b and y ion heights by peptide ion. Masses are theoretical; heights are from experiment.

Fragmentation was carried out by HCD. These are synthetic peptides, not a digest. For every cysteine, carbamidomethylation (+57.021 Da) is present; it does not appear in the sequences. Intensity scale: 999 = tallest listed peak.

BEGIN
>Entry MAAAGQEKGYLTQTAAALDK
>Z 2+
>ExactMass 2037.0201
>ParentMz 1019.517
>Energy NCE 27
Mass & RelativeIntensity & annotation \\
147.113 & 148 & y1 \\
203.085 & 58 & b2 \\
262.140 & 370 & y2 \\
274.122 & 216 & b3 \\
345.159 & 92 & b4 \\
375.224 & 429 & y3 \\
402.181 & 95 & b5 \\
446.261 & 479 & y4 \\
517.298 & 297 & y5 \\
530.239 & 237 & b6 \\
588.335 & 270 & y6 \\
659.282 & 353 & b7 \\
675.330 & 43 & b13^2 \\
689.383 & 248 & y7 \\
690.380 & 58 & y13^2 \\
725.853 & 130 & b14^2 \\
761.372 & 166 & b15^2 \\
787.377 & 240 & b8 \\
796.891 & 338 & b16^2 \\
817.441 & 127 & y8 \\
818.931 & 99 & y15^2 \\
832.409 & 281 & b17^2 \\
844.398 & 147 & b9 \\
847.441 & 456 & y16^2 \\
882.960 & 478 & y17^2 \\
888.951 & 81 & b18^2 \\
918.479 & 999 & y18^2 \\
918.489 & 999 & y9 \\
946.465 & 234 & b19^2 \\
953.997 & 140 & y19^2 \\
1007.461 & 280 & b10 \\
1031.573 & 336 & y10 \\
1120.546 & 244 & b11 \\
1194.636 & 205 & y11 \\
1221.593 & 116 & b12 \\
1251.658 & 919 & y12 \\
1349.652 & 130 & b13 \\
1379.753 & 413 & y13 \\
1450.699 & 78 & b14 \\
1508.796 & 272 & y14 \\
1521.737 & 140 & b15 \\
1592.774 & 194 & b16 \\
1663.811 & 241 & b17 \\
1693.875 & 146 & y16 \\
1776.895 & 98 & b18 \\
1891.922 & 67 & b19 \\
END

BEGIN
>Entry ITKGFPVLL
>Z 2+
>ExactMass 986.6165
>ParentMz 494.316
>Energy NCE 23
Mass & RelativeIntensity & annotation \\
132.102 & 257 & y1 \\
215.139 & 73 & b2 \\
245.186 & 703 & y2 \\
322.692 & 99 & b6^2 \\
372.226 & 143 & b7^2 \\
428.768 & 274 & b8^2 \\
441.307 & 168 & y4 \\
547.324 & 151 & b5 \\
644.377 & 17 & b6 \\
645.397 & 16 & y6 \\
743.445 & 999 & b7 \\
773.492 & 101 & y7 \\
856.529 & 304 & b8 \\
874.540 & 112 & y8 \\
END

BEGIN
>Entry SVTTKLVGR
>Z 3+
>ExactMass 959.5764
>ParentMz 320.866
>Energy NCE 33
Mass & RelativeIntensity & annotation \\
175.119 & 228 & y1 \\
187.108 & 86 & b2 \\
232.140 & 189 & y2 \\
286.698 & 70 & y5^2 \\
331.209 & 485 & y3 \\
337.221 & 36 & y6^2 \\
387.745 & 34 & y7^2 \\
444.293 & 999 & y4 \\
572.388 & 480 & y5 \\
673.436 & 102 & y6 \\
774.483 & 15 & y7 \\
END

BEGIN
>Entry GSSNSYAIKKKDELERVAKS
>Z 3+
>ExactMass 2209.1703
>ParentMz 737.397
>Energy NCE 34
Mass & RelativeIntensity & annotation \\
106.050 & 105 & y1 \\
145.061 & 507 & b2 \\
232.093 & 40 & b3 \\
234.145 & 283 & y2 \\
305.182 & 90 & y3 \\
346.136 & 112 & b4 \\
404.250 & 55 & y4 \\
433.168 & 157 & b5 \\
466.264 & 84 & y8^2 \\
523.777 & 43 & y9^2 \\
560.352 & 264 & y5 \\
582.822 & 77 & b11^2 \\
587.825 & 255 & y10^2 \\
640.336 & 95 & b12^2 \\
651.872 & 432 & y11^2 \\
689.394 & 749 & y6 \\
715.920 & 729 & y12^2 \\
761.399 & 46 & b14^2 \\
772.462 & 563 & y13^2 \\
802.478 & 392 & y7 \\
807.981 & 951 & y14^2 \\
889.512 & 903 & y15^2 \\
931.521 & 632 & y8 \\
933.028 & 999 & y16^2 \\
990.050 & 471 & y17^2 \\
1033.566 & 624 & y18^2 \\
1036.542 & 63 & b10 \\
1046.548 & 921 & y9 \\
1174.643 & 761 & y10 \\
1302.738 & 469 & y11 \\
1430.833 & 145 & y12 \\
END